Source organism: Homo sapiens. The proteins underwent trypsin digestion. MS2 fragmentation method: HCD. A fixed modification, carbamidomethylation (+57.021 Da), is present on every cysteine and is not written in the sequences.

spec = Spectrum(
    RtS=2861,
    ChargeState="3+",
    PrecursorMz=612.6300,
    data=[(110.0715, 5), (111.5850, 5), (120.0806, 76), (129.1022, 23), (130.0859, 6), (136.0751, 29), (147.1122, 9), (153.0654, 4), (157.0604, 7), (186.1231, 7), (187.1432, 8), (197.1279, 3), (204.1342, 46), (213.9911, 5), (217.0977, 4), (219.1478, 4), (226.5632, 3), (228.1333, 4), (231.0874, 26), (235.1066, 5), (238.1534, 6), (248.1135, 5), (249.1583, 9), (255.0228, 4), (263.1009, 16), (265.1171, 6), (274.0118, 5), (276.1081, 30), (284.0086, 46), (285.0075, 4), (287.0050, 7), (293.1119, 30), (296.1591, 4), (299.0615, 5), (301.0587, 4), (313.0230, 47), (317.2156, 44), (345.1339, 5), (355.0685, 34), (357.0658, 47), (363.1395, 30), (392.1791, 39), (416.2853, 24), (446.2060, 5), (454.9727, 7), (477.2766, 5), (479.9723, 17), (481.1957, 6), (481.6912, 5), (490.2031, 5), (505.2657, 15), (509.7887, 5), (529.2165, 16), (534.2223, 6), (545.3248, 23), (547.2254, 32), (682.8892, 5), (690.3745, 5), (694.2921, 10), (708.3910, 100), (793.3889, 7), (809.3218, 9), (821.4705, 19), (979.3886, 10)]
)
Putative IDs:
- [Carbamyl]-NHSPSFNSTIYEVIGK (fairly high)
Elemental formula: C81H122N22O27
Precursor error: -9.1 ppm
Intensity explained: 46%
Bonds covered: 7 of 15
Organism: Homo sapiens
Measured neutral mass: 1834.868 Da
Residues the ladder does not order: N1-T9
Assigned peaks: H immonium (110.0715), F immonium (120.0806), y1-H2O (129.1022), y1-NH3 (130.0859), Y immonium (136.0751), y1 (147.1122), y2-H2O (186.1231), y2 (204.1342), y3 (317.2156), YEV internal (392.1791), y4 (416.2853), IYEV internal (505.2657), y5 (545.3248), y6-H2O (690.3745), y6 (708.3910), b7-H2O (809.3218), y7 (821.4705)